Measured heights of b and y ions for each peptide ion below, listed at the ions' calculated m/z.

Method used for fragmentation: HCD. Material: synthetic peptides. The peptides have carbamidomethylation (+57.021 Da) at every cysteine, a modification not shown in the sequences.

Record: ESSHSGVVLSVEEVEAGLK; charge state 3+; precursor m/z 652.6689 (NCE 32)
147.113,"16" [y1] | 159.113,"17" [y3 2+] | 260.197,"6" [y2] | 317.218,"17" [y3] | 388.255,"18" [y4] | 392.185,"8" [b8 2+] | 448.727,"5" [b9 2+] | 492.243,"9" [b10 2+] | 517.298,"28" [y5] | 585.226,"5" [b6]
587.322,"11" [y11 2+] | 616.366,"38" [y6] | 684.295,"42" [b7] | 745.409,"47" [y7] | 783.363,"61" [b8] | 874.452,"100" [y8] | 896.447,"22" [b9] | 973.520,"21" [y9] | 983.479,"16" [b10] | 1060.552,"35" [y10]
1082.548,"4" [b11] | 1173.636,"8" [y11] | 1340.633,"4" [b13]

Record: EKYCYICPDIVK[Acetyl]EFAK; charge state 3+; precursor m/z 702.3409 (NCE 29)
147.113,"13" [y1] | 218.150,"6" [y2] | 258.145,"4" [b2] | 332.687,"4" [y5 2+] | 365.218,"13" [y3] | 382.221,"4" [y6 2+] | 421.208,"4" [b3] | 494.261,"17" [y4] | 544.803,"49" [y9 2+] | 581.239,"5" [b4]
624.818,"28" [y10 2+] | 664.366,"59" [y5] | 744.302,"14" [b5] | 763.435,"82" [y6] | 857.386,"28" [b6] | 876.519,"33" [y7] | 991.546,"27" [y8] | 1017.417,"17" [b7] | 1088.599,"100" [y9] | 1229.497,"18" [b9]
1248.629,"6" [y10]

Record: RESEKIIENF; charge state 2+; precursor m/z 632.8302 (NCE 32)
166.086,"46" [y1] | 280.129,"58" [y2] | 286.151,"9" [b2] | 372.206,"30" [b6 2+] | 409.172,"9" [y3] | 428.748,"19" [b7 2+] | 493.269,"44" [b8 2+] | 502.226,"47" [b4] | 522.256,"7" [y4] | 550.291,"37" [b9 2+]
630.321,"75" [b5] | 743.405,"91" [b6] | 856.489,"86" [b7] | 985.531,"100" [b8] | 1099.574,"11" [b9]

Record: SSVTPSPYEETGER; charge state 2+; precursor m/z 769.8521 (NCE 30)
175.071,"5" [b2] | 175.119,"3" [y1] | 274.140,"13" [b3] | 361.183,"1" [y3] | 375.187,"28" [b4] | 462.231,"4" [y4] | 490.720,"23" [y8 2+] | 534.236,"7" [y9 2+] | 582.762,"28" [y10 2+] | 591.273,"4" [y5]
633.286,"21" [y11 2+] | 720.316,"5" [y6] | 883.379,"4" [y7] | 980.432,"32" [y8] | 1067.464,"11" [y9] | 1164.517,"100" [y10] | 1265.564,"13" [y11]

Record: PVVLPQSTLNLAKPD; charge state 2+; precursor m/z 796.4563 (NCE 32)
197.128,"66" [b2] | 231.098,"32" [y2] | 296.197,"100" [b3] | 359.193,"10" [y3] | 409.281,"21" [b4] | 430.230,"2" [y4] | 506.334,"1" [b5] | 543.314,"2" [y5] | 592.320,"10" [y11 2+] | 634.392,"2" [b6]
648.862,"2" [y12 2+] | 657.357,"3" [y6] | 721.424,"2" [b7] | 770.441,"1" [y7] | 822.472,"2" [b8] | 871.488,"2" [y8] | 935.556,"3" [b9] | 958.520,"4" [y9] | 1049.599,"6" [b10] | 1086.579,"2" [y10]
1162.683,"3" [b11] | 1183.632,"56" [y11] | 1233.720,"3" [b12] | 1296.716,"9" [y12] | 1361.815,"1" [b13] | 1395.784,"6" [y13]

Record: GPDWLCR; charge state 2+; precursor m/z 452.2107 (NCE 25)
155.081,"33" [b2] | 175.119,"10" [y1] | 270.108,"46" [b3] | 335.150,"35" [y2] | 375.174,"3" [y5 2+] | 423.700,"68" [y6 2+] | 448.234,"76" [y3] | 456.188,"12" [b4] | 569.272,"5" [b5] | 634.313,"66" [y4]
729.302,"2" [b6] | 749.340,"100" [y5]

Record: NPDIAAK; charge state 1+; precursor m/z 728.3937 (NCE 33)
147.113,"11" [y1] | 212.103,"100" [b2] | 218.150,"17" [y2] | 289.187,"48" [y3] | 327.130,"50" [b3] | 402.271,"47" [y4] | 440.214,"58" [b4] | 511.251,"47" [b5] | 517.298,"15" [y5] | 582.288,"15" [b6]
614.351,"38" [y6]

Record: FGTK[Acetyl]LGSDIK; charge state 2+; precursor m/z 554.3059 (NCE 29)
147.113,"37" [y1] | 205.097,"26" [b2] | 260.142,"5" [y5 2+] | 260.197,"37" [y2] | 306.145,"9" [b3] | 375.224,"7" [y3] | 401.737,"15" [y7 2+] | 452.261,"36" [y8 2+] | 462.256,"11" [y4] | 476.250,"16" [b4]
480.772,"8" [y9 2+] | 519.277,"92" [y5] | 589.334,"10" [b5] | 632.361,"100" [y6] | 646.356,"1" [b6] | 802.467,"43" [y7] | 848.415,"13" [b8] | 903.515,"27" [y8] | 960.536,"38" [y9]

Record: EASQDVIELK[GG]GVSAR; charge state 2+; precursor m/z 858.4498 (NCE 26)
175.119,"9" [y1] | 201.087,"7" [b2] | 246.156,"8" [y2] | 333.188,"40" [y3] | 416.178,"5" [b4] | 432.257,"5" [y4] | 489.278,"61" [y5] | 531.205,"17" [b5] | 630.273,"26" [b6] | 650.865,"3" [y11 2+]
714.894,"11" [y12 2+] | 731.416,"46" [y6] | 743.357,"20" [b7] | 758.410,"32" [y13 2+] | 793.928,"4" [y14 2+] | 844.500,"39" [y7] | 872.400,"10" [b8] | 973.543,"100" [y8] | 985.484,"10" [b9] | 1086.627,"99" [y9]
1185.695,"26" [y10] | 1227.622,"12" [b10] | 1300.722,"35" [y11] | 1383.711,"9" [b12]

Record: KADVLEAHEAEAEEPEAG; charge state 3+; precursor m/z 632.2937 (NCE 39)
147.076,"67" [y2] | 200.139,"13" [b2] | 276.119,"3" [y3] | 315.166,"18" [b3] | 373.172,"27" [y4] | 414.235,"12" [b4] | 432.732,"31" [b8 2+] | 497.254,"61" [b9 2+] | 527.319,"7" [b5] | 532.772,"59" [b10 2+]
597.293,"100" [b11 2+] | 632.812,"75" [b12 2+] | 656.361,"10" [b6] | 697.333,"44" [b13 2+] | 727.398,"23" [b7] | 761.855,"21" [b14 2+] | 864.457,"20" [b8] | 993.500,"16" [b9] | 1064.537,"11" [b10] | 1193.580,"12" [b11]
1264.617,"6" [b12] | 1393.659,"4" [b13]

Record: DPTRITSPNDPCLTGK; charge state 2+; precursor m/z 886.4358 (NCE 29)
147.113,"1" [y1] | 204.134,"8" [y2] | 305.182,"11" [y3] | 418.266,"5" [y4] | 470.236,"1" [b4] | 578.297,"1" [y5] | 583.320,"1" [b5] | 675.349,"78" [y6] | 677.806,"3" [b12 2+] | 684.367,"6" [b6]
729.872,"1" [y13 2+] | 771.400,"9" [b7] | 780.396,"2" [y14 2+] | 784.872,"4" [b14 2+] | 828.922,"100" [y15 2+] | 982.495,"24" [b9] | 1001.472,"6" [y9] | 1088.504,"3" [y10] | 1097.522,"55" [b10] | 1189.552,"1" [y11]
1467.690,"3" [b13] | 1568.737,"6" [b14]

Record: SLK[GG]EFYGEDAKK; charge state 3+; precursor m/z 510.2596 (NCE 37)
147.113,"26" [y1] | 201.123,"18" [b2] | 275.208,"26" [y2] | 286.656,"4" [b4 2+] | 324.172,"6" [y6 2+] | 346.245,"28" [y3] | 405.703,"6" [y7 2+] | 443.261,"18" [b3] | 461.272,"27" [y4] | 572.304,"9" [b4]
590.314,"12" [y5] | 647.336,"100" [y6] | 664.828,"4" [y10 2+] | 719.372,"10" [b5] | 810.399,"38" [y7] | 957.468,"27" [y8] | 1068.500,"4" [b8] | 1086.510,"11" [y9]